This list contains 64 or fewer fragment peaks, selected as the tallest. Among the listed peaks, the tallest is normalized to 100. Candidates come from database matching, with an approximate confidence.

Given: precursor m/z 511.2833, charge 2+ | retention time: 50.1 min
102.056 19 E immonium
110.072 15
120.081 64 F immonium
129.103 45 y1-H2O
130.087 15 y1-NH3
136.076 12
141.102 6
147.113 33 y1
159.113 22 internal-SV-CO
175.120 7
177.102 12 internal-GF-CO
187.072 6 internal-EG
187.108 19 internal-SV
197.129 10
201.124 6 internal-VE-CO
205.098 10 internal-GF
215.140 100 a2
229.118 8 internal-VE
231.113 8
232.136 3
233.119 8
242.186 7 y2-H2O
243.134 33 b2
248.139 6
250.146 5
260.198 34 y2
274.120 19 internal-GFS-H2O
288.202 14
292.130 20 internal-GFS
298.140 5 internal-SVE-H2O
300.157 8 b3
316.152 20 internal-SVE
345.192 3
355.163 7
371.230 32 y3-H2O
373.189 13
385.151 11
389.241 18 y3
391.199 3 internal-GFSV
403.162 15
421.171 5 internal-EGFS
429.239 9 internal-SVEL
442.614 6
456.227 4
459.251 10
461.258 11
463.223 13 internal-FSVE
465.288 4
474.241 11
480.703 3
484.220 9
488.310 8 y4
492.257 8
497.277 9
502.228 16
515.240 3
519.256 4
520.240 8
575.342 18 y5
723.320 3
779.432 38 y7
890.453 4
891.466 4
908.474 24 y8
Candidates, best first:
  IEGFSVELK (very high)
Mods: none
Molecular formula: C47H76N10O15
Error: +2.8 ppm
Matched intensity: 72%
Cleavages seen: 8 of 8
Neutral mass: 1020.552 Da

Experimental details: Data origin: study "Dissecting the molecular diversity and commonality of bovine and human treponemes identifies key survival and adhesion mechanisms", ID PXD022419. Sample details: material: cell pellet. Digest: trypsin. The mass spectrometer used for acquisition was Q Exactive.